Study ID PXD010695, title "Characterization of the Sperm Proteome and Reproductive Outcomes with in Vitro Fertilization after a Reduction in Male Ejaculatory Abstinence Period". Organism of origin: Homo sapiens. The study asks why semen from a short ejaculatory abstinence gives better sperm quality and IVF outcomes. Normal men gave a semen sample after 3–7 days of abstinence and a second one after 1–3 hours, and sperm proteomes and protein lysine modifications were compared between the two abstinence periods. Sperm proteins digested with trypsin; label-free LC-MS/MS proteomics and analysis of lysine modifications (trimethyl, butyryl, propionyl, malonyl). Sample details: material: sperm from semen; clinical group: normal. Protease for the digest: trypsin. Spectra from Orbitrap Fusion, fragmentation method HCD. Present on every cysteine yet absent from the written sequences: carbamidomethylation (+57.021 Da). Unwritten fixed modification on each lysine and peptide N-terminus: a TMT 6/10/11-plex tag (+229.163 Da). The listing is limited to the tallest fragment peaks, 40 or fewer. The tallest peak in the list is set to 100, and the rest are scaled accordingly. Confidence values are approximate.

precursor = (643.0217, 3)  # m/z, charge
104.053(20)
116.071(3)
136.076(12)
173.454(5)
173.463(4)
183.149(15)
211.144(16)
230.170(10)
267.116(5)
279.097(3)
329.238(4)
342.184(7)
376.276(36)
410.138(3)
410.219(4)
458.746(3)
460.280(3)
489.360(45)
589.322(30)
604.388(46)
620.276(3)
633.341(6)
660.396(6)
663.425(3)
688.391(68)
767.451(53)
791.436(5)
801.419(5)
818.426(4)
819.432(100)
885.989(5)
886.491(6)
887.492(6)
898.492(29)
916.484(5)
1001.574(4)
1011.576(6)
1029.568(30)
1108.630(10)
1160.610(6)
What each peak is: 104.05 imm. M; 136.08 imm. Y; 183.15 internal PL-28; 211.14 internal PL; 230.17 intact tag; 279.10 internal YD; 329.24 b1; 342.18 internal MPL; 376.28 y1; 410.14 internal MYD; 460.28 b2; 489.36 y2; 589.32 b3; 604.39 y3; 620.28 internal PLMYD; 660.40 a4; 688.39 b4; 767.45 y4; 791.44 a5; 801.42 b5-18; 819.43 b5; 898.49 y5; 916.48 b6; 1001.57 a7; 1011.58 y6; 1029.57 b7; 1108.63 y7; 1160.61 b8
Sequence: VMEVMPLMYDLK - 99%
Theoretical neutral mass: 1926.0434 Da | Cleavages seen: 11 of 11 | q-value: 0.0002 | Source protein: Pyruvate dehydrogenase phosphatase regulatory subunit, mitochondrial (PDPR, Q8NCN5) | Location: 434-445 | Neutral mass: 1926.043 Da | Stretches of unproven order: none